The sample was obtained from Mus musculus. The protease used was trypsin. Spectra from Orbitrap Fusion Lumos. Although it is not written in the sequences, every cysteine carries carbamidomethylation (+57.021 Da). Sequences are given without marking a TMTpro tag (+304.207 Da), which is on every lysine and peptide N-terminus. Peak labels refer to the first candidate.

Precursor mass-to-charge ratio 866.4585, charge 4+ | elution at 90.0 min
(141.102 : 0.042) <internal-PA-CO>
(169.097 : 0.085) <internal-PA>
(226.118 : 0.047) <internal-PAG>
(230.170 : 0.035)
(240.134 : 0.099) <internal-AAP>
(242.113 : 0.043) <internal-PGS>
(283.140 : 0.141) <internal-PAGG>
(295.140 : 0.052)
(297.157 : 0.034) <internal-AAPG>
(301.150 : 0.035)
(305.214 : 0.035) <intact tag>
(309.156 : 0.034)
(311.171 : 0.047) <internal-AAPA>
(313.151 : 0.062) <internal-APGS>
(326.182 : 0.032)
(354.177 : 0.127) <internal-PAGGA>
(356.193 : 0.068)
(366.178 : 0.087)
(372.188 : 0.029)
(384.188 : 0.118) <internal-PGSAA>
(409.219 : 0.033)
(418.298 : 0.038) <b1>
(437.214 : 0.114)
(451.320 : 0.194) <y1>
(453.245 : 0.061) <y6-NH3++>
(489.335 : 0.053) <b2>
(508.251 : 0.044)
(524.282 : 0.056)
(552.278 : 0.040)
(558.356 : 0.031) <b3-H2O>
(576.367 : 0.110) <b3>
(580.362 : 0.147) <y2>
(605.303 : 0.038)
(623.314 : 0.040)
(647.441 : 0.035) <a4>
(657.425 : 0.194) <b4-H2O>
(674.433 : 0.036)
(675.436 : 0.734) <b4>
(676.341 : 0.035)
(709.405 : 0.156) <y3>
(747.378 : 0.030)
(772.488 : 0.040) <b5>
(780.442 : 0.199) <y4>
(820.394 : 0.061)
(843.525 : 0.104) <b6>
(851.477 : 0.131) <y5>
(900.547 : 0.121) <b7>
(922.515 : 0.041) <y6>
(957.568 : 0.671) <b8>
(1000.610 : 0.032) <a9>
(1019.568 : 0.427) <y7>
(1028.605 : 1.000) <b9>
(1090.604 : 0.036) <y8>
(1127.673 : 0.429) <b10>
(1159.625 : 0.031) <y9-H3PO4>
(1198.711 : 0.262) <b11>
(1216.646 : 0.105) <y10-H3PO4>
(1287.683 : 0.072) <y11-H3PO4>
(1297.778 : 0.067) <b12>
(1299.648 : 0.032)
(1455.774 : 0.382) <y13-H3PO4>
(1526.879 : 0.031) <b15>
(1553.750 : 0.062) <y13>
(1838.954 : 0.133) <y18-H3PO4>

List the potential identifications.
LASVPAGGAVAVSAAPGSAAPAAGS(+79.97)APAAAEEK
How sure: near certain
Competing matches: none close

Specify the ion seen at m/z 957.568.
The identity of the m/z 957.568 peak is b8: the first 8 residues (LASVPAGG), charge 1+.

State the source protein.
Large ribosomal subunit protein P2 (Rplp2, P99027), residues 62 to 94; it is shared, with other genes numbering 1.

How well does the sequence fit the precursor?
The calculated m/z is 866.4586, so the error is -0.1 ppm.

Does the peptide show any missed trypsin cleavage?
There are none.